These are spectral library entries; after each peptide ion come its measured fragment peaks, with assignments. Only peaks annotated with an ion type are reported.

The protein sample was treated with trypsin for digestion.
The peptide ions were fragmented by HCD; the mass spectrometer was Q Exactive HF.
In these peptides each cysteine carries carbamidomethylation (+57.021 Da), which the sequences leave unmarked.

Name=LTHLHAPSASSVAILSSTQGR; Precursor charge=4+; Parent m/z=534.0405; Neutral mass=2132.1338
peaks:
157.1332(3%) [int(AI-CO)] 173.1279(3%) [int(LS-CO)] 175.0710(2%) [int(SS)] 175.1190(5%) [y_1] 185.1276(3%) [int(AI)] 201.1227(4%) [int(LS)] 222.1212(2%) [y_4-H2O^2] 232.1408(5%) [y_2]
239.1134(2%) [int(TH)] 265.6370(2%) [y_5-H2O^2] 352.1979(2%) [b_3] 360.1988(9%) [y_3] 365.6945(2%) [y_7-H2O^2] 374.6986(2%) [y_7^2] 429.2343(2%) [b_8^2] 461.2465(16%) [y_4]
464.7536(6%) [b_9^2] 499.2644(5%) [b_10-H2O^2] 508.2696(6%) [b_10^2] 530.2669(3%) [y_5-H2O] 542.7808(41%) [b_11-H2O^2] 548.2788(36%) [y_5] 551.7861(18%) [b_11^2] 592.3149(37%) [b_12-H2O^2]
601.3212(18%) [b_12^2] 617.3002(6%) [y_6-H2O] 618.2864(3%) [y_6-NH3] 627.8354(4%) [b_13-H2O^2] 635.3108(100%) [y_6] 636.8386(48%) [b_13^2] 673.3785(10%) [b_6] 693.3783(9%) [b_14^2]
730.3832(6%) [y_7-H2O] 748.3942(34%) [y_7] 861.4792(5%) [y_8] 928.5014(2%) [b_9] 1084.5535(13%) [b_11-H2O] 1102.5662(5%) [b_11] 1272.6719(8%) [b_13]
Confidence: very high, 99%